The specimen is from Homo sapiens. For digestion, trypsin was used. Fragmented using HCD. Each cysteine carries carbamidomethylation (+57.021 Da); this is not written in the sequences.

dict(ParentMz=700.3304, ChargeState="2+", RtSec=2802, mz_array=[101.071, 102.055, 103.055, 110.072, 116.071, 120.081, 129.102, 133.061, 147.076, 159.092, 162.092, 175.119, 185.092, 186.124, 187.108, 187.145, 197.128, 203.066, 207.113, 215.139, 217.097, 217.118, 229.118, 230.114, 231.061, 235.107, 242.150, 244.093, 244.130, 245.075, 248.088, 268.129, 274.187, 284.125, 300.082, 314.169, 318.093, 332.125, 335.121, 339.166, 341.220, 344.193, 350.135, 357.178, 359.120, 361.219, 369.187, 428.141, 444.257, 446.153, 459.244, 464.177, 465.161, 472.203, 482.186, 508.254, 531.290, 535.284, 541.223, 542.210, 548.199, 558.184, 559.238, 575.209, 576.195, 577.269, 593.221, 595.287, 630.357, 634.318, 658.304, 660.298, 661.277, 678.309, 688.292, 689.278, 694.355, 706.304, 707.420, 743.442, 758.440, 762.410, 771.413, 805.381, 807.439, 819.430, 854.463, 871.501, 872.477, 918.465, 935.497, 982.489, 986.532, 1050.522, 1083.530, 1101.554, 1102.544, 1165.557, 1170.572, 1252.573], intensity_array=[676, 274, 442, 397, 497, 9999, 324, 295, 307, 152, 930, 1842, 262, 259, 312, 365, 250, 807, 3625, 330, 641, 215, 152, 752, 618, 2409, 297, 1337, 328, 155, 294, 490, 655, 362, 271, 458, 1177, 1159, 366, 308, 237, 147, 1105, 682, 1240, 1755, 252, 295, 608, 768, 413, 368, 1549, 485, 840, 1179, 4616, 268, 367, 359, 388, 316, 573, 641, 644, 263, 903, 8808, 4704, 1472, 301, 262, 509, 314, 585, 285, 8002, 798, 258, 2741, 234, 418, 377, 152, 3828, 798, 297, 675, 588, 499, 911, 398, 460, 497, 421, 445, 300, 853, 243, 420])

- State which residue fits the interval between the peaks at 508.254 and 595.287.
  Here the gap is 87.033, a match for serine (S) with its residue mass of 87.032.

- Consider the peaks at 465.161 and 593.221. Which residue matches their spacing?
  The difference is 128.060, which corresponds to glutamine (Q), residue mass 128.059.

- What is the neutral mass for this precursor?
  Evaluating 2 × (m/z − 1.00728) gives 1398.646 Da.

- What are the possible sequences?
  {"FSDDQLVSM(+15.99)SVR": "very strong"}

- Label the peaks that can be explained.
  101.071  immonium Q
120.081  immonium F
175.119  y1
187.108  int. VS
203.066  int. SD
207.113  a2
217.097  b2-18
231.061  int. DD
235.107  b2
242.150  int. QL
244.093  int. DQ
274.187  y2
300.082  int. SDD-18
318.093  int. SDD
332.125  b3-18
339.166  y6-17(2+)
341.220  int. QLV
344.193  y3-17
350.135  b3
357.178  int. DQL
359.120  int. DDQ
361.219  y3
444.257  y4-64
446.153  int. SDDQ
459.244  y8-18(2+)
465.161  b4
472.203  int. DDQL
508.254  y4
531.290  y5-64
575.209  b5-18
576.195  b5-17
593.221  b5
595.287  y5
630.357  y6-64
678.309  a6
688.292  b6-18
689.278  b6-17
694.355  y6
706.304  b6
743.442  y7-64
807.439  y7
871.501  y8-64
918.465  y8-17
935.497  y8
986.532  y9-64
1050.522  y9
1101.554  y10-64
1165.557  y10
1252.573  y11

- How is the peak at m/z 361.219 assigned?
  The peak at m/z 361.219 is y3: the last 3 residues (SVR), charge 1+.

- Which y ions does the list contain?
  y1, y2, y3, y4, y5, y6, y7, y8, y9, y10 and y11.

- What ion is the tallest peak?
  The peak at m/z 120.081 is immonium F: the immonium ion of phenylalanine.

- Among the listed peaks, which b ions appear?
  b2, b3, b4, b5 and b6.